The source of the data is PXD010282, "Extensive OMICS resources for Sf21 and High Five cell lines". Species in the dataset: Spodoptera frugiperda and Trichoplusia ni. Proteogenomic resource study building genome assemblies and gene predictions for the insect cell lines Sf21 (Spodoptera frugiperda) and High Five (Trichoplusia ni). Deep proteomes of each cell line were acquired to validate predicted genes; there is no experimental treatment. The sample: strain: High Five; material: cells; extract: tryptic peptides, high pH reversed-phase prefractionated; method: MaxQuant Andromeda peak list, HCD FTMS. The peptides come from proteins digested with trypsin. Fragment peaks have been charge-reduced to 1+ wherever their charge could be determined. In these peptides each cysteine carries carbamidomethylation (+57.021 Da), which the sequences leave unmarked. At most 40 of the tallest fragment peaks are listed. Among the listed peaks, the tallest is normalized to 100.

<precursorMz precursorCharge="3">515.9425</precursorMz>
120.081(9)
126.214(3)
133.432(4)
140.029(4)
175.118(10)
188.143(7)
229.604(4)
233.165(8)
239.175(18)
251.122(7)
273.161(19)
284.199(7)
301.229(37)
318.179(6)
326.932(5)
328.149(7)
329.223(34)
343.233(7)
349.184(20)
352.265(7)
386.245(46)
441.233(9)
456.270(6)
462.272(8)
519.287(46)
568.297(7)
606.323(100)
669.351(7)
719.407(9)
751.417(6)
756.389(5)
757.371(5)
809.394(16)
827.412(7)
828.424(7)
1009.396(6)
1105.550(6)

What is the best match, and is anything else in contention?
TPEILDSALSGLSSR
Confidence in the match: firm, 99%

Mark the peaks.
175.12 -> y1; 349.18 -> y3; 462.27 -> y4; 519.29 -> y5; 606.32 -> y6; 719.41 -> y7; 328.15 -> b3; 441.23 -> b4; 669.35 -> b6; 756.39 -> b7; 827.41 -> b8; 809.39 -> b8-H2O; 568.30 -> internal-PEILD